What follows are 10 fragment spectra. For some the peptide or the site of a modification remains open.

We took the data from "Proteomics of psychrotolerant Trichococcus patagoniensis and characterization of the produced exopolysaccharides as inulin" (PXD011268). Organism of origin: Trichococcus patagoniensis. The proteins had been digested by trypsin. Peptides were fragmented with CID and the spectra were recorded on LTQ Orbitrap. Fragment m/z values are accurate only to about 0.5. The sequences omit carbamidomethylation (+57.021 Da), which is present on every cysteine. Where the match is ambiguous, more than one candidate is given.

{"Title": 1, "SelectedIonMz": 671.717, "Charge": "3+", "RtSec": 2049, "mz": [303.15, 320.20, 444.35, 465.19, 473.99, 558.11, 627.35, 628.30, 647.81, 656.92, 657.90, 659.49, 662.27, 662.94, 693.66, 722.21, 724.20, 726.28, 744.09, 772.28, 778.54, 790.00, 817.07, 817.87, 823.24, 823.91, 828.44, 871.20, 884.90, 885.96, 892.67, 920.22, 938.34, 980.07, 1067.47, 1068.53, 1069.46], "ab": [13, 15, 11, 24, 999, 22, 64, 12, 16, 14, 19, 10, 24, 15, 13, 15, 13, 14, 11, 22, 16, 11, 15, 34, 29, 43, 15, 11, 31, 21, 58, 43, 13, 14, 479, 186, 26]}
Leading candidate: VLEVIERLDYRPNAVAR
Confidence: fairly high
Chemical formula: C89H149N27O26 | Theoretical neutral mass: 2012.1167 Da | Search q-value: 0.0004 | From protein: Catabolite control protein A (C8U37_109115, A0A2T5IKK2) | Location: 40-56 | Precursor neutral mass: 2012.129 Da | Order not fixed by the main ion series: V1-E3, V4-D9, Y10-R11, P12-V15
Assignments: y(8)^2 at 473.99, y(14)^3 at 558.11, y(6) at 627.35, y(6) iso1 at 628.30, b(15)^2 at 884.90, b(16)^2 at 920.22, b(9) at 1067.47, b(9) iso1 at 1068.53

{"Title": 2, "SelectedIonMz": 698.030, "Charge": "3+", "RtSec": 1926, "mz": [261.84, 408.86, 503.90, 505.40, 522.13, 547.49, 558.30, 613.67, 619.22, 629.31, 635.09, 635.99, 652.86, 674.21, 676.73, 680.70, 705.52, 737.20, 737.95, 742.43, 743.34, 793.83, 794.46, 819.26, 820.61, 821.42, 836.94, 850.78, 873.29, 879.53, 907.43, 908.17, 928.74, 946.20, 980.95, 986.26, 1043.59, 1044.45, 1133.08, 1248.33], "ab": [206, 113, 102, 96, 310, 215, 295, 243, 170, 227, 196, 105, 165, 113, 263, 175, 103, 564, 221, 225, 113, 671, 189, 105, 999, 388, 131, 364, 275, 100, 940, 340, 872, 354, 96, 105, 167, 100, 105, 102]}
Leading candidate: MM(+15.99)NLIIM(+15.99)GLPGAGKGTQAEK
Confidence: medium
Lower-ranked matches: M(+15.99)MNLIIM(+15.99)GLPGAGKGTQAEK (very low)
From protein: Adenylate kinase (adk, A0A2T5IP74) | Location: 1-20 | Precursor neutral mass: 2091.068 Da
Assignments (best match): y(11)^2 at 522.13, y(5)-18 at 558.30, b(5) at 619.22, y(14)^2 at 680.70, y(15)^2 at 737.20, y(16)^2 at 793.83, y(17)^2 at 850.78, b(17)^2 at 873.29, b(7) at 879.53, y(18)^2 at 907.43, y(10) at 946.20, y(19)^2 at 980.95, y(11) at 1043.59, y(11) iso1 at 1044.45

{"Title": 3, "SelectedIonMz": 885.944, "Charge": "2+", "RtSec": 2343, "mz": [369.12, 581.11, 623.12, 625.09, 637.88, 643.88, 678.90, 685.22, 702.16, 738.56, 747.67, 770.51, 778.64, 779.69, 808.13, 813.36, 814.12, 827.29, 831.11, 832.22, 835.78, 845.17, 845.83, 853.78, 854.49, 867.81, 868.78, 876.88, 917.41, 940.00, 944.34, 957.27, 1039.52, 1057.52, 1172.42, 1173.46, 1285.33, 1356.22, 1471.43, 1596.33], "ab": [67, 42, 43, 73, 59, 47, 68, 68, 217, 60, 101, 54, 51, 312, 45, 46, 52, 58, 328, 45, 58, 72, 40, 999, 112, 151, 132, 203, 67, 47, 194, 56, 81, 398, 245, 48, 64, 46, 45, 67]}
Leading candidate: LVSDALDLLENM(+15.99)EHR
Confidence: high
Chemical formula: C74H123N21O27S | Theoretical neutral mass: 1769.8618 Da | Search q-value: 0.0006 | From protein: Glutamate synthase (NADH) large subunit (C8U37_10539, A0A2T5IMV9) | Location: 38-52 | Precursor neutral mass: 1769.873 Da | Order not fixed by the main ion series: L1-V2, N11-R15
Assignments: b(6)-18 at 581.11, y(11)^2 at 678.90, y(5)-17 at 685.22, y(5) at 702.16, y(13)^2 at 779.69, y(6)-18 at 813.36, y(6)-17 at 814.12, b(8) at 827.29, y(6) at 831.11, y(6) iso1 at 832.22, parent-18^2 at 876.88, y(7) at 944.34, y(8)-18 at 1039.52, y(8) at 1057.52, y(9) at 1172.42, y(9) iso1 at 1173.46, y(10) at 1285.33, y(12) at 1471.43

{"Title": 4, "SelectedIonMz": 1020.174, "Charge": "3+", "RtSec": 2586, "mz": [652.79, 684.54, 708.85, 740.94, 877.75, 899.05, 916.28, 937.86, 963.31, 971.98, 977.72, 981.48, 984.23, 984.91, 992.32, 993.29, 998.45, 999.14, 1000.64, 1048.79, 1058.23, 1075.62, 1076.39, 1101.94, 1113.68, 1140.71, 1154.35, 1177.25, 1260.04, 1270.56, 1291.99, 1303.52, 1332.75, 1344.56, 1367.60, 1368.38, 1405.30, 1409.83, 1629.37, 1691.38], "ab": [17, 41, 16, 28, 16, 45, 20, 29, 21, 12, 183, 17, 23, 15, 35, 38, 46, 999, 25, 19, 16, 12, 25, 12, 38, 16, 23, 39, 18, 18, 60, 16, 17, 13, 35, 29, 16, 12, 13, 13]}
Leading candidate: TM(+15.99)DIGGDKELPYLELPKEM(+15.99)NPFLGYR
Confidence: fairly high
Chemical formula: C137H212N32O43S2 | Theoretical neutral mass: 3057.4827 Da | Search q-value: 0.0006 | From protein: Phosphoenolpyruvate-protein phosphotransferase (C8U37_10192, A0A2T5IR09) | Location: 335-360 | Precursor neutral mass: 3057.500 Da | Order not fixed by the main ion series: T1-I4, G5-D7, K8-E9, P11-E14, P16-N20, P21-R26
Assignments: y(11)^2 at 684.54, y(12)^2 at 740.94, b(9) at 963.31, y(16)^2 at 992.32, b(10) at 1076.39, b(20)^2 at 1154.35, y(19)^2 at 1177.25, y(22)^2 at 1291.99, y(11) at 1367.60

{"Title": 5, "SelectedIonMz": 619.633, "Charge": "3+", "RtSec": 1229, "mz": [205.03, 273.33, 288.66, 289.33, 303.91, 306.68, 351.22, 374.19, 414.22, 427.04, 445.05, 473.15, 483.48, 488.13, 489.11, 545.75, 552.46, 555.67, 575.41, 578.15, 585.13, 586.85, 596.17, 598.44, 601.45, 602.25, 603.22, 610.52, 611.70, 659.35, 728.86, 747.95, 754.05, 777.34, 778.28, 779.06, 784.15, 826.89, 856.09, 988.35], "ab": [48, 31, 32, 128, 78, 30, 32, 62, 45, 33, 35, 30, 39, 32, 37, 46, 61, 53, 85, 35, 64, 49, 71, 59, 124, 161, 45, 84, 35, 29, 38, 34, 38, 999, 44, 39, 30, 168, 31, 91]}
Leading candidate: GM(+15.99)VPSGASTGEHEAIELR
Confidence: fairly high
Chemical formula: C76H125N23O29S | Theoretical neutral mass: 1855.8734 Da | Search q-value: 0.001 | From protein: Enolase (eno, A0A2T5IN80) | Location: 35-52 | Precursor neutral mass: 1855.877 Da | Order not fixed by the main ion series: G1-M2, G6-E13, A14-R18
Assignments: b(2) at 205.03, b(5) at 488.13, y(5) at 601.45, y(14)^2 at 728.86, y(15)^2 at 777.34, y(16)^2 at 826.89

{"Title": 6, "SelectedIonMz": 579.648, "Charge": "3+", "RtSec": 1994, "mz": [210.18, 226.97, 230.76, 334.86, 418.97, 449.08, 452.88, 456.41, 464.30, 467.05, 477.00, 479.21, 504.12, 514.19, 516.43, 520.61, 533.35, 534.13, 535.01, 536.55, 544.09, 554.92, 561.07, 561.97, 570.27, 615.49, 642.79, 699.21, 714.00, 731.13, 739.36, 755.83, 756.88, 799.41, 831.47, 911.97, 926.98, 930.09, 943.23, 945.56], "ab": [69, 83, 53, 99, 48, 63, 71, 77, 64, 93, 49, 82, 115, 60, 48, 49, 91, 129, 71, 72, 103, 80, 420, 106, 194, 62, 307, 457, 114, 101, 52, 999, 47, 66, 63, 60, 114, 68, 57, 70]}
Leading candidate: LLLLDEPTASVDAHSR
Confidence: fairly high
Chemical formula: C75H125N21O26 | Theoretical neutral mass: 1735.9105 Da | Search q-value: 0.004 | From protein: Zinc transport system ATP-binding protein (C8U37_10215, A0A2T5IQ06) | Location: 160-175 | Precursor neutral mass: 1735.922 Da | Order not fixed by the main ion series: D5-R16
Assignments: y(12)^2 at 642.79, y(13)^2 at 699.21, y(14)^2 at 755.83

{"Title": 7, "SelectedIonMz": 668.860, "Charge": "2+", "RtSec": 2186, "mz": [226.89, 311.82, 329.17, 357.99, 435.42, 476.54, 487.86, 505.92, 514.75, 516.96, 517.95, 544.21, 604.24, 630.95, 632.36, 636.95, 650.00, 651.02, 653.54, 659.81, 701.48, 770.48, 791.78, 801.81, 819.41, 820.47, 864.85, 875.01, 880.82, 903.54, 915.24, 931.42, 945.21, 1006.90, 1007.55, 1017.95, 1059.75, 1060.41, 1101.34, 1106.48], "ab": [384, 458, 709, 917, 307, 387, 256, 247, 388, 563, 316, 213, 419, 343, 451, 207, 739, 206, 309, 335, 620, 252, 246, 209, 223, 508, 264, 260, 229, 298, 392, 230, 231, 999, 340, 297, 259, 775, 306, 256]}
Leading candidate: YLDDEAISVLAK
Confidence: fairly high
Chemical formula: C60H97N13O21 | Theoretical neutral mass: 1335.6922 Da | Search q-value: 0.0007 | From protein: Calcineurin-like phosphoesterase domain-containing protein (C8U37_11042, A0A2T5IJX7) | Location: 138-149 | Precursor neutral mass: 1335.705 Da | Order not fixed by the main ion series: Y1-L2, D3-E5, A6-I7, S8-K12
Assignments: parent-18^2 at 659.81, y(7) at 701.48, b(7) at 820.47, y(10) at 1060.41

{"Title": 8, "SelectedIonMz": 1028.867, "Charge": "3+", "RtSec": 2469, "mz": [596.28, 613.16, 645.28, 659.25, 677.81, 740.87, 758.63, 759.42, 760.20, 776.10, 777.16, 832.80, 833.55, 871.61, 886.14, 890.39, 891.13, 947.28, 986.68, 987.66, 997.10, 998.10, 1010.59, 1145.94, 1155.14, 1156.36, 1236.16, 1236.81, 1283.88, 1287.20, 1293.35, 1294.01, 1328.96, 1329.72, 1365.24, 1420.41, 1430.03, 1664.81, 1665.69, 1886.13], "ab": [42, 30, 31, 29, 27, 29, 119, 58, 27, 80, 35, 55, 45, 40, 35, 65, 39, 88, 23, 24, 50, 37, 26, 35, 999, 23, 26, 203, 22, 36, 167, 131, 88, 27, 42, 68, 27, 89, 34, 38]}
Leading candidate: AGVEAANYPFATIDPNVGVVEVPDERLNK
Confidence: fairly high
Chemical formula: C137H214N36O45 | Theoretical neutral mass: 3083.5564 Da | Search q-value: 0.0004 | From protein: Ribosome-binding ATPase YchF (ychF, A0A2T5IIE0) | Location: 25-53 | Precursor neutral mass: 3083.579 Da | Order not fixed by the main ion series: A1-A5, P9-I13, P15-V17, G18-D24, E25-K29
Assignments: b(7)-17 at 596.28, b(7) at 613.16, y(5) at 659.25, y(12)^2 at 677.81, b(8) at 776.10, b(8) iso1 at 777.16, y(15)^2 at 832.80, y(16)^2 at 890.39, y(17)^2 or y(26)-18^3 at 947.28, y(21)-18^2 at 1145.94, y(21)^2 at 1155.14, y(22)^2 at 1236.81, y(23)^2 at 1293.35, y(24)^2 at 1328.96, y(15) at 1664.81, y(15) iso1 at 1665.69

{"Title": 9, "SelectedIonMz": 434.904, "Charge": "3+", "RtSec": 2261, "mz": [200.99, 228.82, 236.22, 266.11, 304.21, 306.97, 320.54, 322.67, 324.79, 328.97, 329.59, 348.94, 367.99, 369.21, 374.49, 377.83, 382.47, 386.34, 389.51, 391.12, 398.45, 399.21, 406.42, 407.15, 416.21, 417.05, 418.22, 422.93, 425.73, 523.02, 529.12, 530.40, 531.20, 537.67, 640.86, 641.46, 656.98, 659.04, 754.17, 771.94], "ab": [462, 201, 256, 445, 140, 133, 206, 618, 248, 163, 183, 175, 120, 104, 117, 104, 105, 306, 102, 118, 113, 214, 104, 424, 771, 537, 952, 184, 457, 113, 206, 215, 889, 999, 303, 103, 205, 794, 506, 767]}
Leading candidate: DLTTDLLINER
Confidence: high
Chemical formula: C55H95N15O21 | Theoretical neutral mass: 1301.6827 Da | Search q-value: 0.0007 | From protein: Large ribosomal subunit protein bL17 (rplQ, A0A2T5IP66) | Location: 19-29 | Precursor neutral mass: 1301.690 Da | Order not fixed by the main ion series: D1-L2, T3-L6, N9-R11
Assignments: a(2) at 200.99, b(2) at 228.82, y(4)^2 at 266.11, y(5)^2 at 322.67, b(7)^2 at 386.34, y(3) at 418.22, y(4) at 531.20, y(9)^2 at 537.67, b(6) at 659.04

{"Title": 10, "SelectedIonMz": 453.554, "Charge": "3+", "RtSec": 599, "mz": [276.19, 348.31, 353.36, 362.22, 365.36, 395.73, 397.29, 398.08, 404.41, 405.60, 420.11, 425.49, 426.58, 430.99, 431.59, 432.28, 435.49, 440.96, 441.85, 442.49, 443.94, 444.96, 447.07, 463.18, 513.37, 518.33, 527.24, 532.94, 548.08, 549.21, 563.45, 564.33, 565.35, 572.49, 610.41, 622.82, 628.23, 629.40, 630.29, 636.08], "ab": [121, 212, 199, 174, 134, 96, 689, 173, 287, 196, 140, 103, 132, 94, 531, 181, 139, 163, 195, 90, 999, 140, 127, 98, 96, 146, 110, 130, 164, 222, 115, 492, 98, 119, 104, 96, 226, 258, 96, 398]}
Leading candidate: NTKHEISEMNR
Confidence: fairly high
Chemical formula: C54H91N19O20S | Theoretical neutral mass: 1357.6408 Da | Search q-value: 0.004 | From protein: Keratin, type II cytoskeletal 5 (KRT5, P13647) | Location: 381-391 | Precursor neutral mass: 1357.640 Da | Order not fixed by the main ion series: K3-I6, M9-R11
Assignments: b(6)^2 at 362.22, y(3) at 420.11, b(4)-18 at 463.18, y(4) at 549.21, y(9)^2 at 572.49, y(10)^2 at 622.82, y(5) at 636.08